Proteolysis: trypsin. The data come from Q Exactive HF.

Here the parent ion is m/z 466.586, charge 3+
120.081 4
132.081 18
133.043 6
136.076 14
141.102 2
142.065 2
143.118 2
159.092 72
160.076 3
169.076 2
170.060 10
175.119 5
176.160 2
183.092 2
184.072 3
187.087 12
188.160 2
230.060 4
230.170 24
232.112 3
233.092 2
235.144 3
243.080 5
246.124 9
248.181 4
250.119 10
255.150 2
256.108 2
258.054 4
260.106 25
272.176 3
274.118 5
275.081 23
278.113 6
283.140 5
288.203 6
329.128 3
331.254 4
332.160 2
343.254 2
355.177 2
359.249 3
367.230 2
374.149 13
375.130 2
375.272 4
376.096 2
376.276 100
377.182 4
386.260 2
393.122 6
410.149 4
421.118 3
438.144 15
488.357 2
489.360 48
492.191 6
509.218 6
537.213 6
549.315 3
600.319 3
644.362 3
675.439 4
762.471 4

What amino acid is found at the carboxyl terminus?
Lysine, i.e. K.

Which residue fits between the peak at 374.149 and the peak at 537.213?
With a residue mass of 163.063, tyrosine (Y) matches the gap of 163.064.

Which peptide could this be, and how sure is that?
VC(+57.02)NYVSWIK(+229.16)
Conf.: 0.99

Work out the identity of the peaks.
y1 at 376.276, y2 at 489.360, y3 at 675.439, y4 at 762.471, b2 at 260.106, b3 at 374.149, b4 at 537.213, y1-NH3 at 359.249, a2 at 232.112, a4 at 509.218, internal SW-CO at 246.124, internal NY-CO at 250.119, internal SW-H2O at 256.108, internal SW at 274.118, internal C(+57.02)N at 275.081, internal NY at 278.113, internal NYV at 377.182, internal C(+57.02)NY at 438.144, C(cam) immonium at 133.043, Y immonium at 136.076, W immonium at 159.092, tag ion at 230.170